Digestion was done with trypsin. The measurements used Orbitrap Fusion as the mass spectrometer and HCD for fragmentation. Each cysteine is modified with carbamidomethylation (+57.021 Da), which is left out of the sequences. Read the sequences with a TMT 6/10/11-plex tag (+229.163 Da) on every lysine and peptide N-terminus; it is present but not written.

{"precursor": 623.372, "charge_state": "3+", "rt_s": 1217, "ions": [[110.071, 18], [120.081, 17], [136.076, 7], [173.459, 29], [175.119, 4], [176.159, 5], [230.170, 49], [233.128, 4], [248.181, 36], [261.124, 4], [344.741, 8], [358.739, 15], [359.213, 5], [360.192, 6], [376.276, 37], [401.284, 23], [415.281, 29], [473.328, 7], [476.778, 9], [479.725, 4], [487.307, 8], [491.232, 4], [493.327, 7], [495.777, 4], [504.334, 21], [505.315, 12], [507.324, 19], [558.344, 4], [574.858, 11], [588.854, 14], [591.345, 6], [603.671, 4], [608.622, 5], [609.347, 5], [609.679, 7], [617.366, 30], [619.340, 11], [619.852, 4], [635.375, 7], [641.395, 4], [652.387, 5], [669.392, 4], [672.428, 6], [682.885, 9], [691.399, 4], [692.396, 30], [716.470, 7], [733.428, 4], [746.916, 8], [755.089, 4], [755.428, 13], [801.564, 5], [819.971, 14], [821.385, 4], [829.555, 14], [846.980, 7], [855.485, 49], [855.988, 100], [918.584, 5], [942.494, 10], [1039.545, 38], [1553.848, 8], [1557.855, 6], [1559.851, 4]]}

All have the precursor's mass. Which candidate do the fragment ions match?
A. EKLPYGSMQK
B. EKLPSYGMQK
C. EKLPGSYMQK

Answer: B
Number of matched b and y ions: 13 for A, 16 for B and 13 for C.

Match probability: 0.99
Peak labels:
  136.076 immonium Y
  230.170 tag ion
  358.739 b2²⁺
  359.213 b1
  376.276 y1
  415.281 b3²⁺
  487.307 y2-NH3
  504.334 y2
  507.324 b5²⁺
  588.854 b6²⁺
  617.366 b7²⁺
  635.375 y3
  682.885 b8²⁺
  692.396 y4
  716.470 b2
  746.916 b9²⁺
  801.564 a3
  829.555 b3
  942.494 y6
  1039.545 y7